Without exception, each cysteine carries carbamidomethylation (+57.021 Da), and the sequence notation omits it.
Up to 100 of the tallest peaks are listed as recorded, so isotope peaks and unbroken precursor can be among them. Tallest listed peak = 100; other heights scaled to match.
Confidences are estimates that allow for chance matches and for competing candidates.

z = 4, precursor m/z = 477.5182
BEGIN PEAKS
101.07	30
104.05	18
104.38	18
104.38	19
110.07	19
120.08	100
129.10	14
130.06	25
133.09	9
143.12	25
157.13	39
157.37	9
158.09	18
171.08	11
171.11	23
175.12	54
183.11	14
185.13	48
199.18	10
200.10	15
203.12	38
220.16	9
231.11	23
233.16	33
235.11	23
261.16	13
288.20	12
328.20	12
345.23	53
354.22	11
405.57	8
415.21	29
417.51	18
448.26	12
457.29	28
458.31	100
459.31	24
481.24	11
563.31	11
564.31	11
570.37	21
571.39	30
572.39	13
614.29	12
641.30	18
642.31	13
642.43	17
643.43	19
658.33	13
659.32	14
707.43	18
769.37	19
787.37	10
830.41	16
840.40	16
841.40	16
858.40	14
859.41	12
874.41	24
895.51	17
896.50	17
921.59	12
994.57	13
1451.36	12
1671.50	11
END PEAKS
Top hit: LALDAGAAVMVTSHLGRPK
Estimated confidence: 0.90
Mods: none | Formula: C83H143N25O24S | Precursor mass error: -1.1 ppm | Share of listed intensity explained: 19% | Bond coverage: 7 of 18 | Organism: Bordetella bronchiseptica
Peaks accounted for: 104.05 -> immonium M; 110.07 -> immonium H; 129.10 -> y1-H2O; 157.13 -> a2; 185.13 -> b2; 354.22 -> y6^2; 448.26 -> y8^2; 457.29 -> y4; 563.31 -> y10^2; 570.37 -> y5; 707.43 -> y6; 895.51 -> y8; 994.57 -> y9

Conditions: The sample was taken from Bordetella bronchiseptica. Experimental condition: material: cells; medium: Stainer-Scholte medium. Proteolysis was carried out with trypsin. Measurements were performed with Q Exactive as the instrument.